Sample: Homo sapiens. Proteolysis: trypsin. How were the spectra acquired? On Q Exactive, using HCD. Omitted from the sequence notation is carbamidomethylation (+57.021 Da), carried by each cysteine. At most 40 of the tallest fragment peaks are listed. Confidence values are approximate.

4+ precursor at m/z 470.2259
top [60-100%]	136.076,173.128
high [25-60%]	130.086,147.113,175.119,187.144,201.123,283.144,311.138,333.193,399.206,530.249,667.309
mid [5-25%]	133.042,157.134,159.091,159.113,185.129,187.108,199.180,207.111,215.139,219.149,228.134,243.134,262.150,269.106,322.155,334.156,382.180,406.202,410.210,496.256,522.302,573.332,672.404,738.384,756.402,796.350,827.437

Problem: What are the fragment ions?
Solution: 136.076 [Y immonium] | 175.119 [y1] | 283.144 [a2] | 311.138 [b2] | 667.309 [y5] | 530.249 [y4] | 399.206 [y3] | 262.150 [y2] | 796.350 [y6] | 334.156 [y5(2+)] | 133.042 [C(cam) immonium] | 382.180 [y3-17] | 410.210 [b3]

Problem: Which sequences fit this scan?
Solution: YFVQLCSALEHMHSR [99%]

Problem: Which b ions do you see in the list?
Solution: b2 and b3.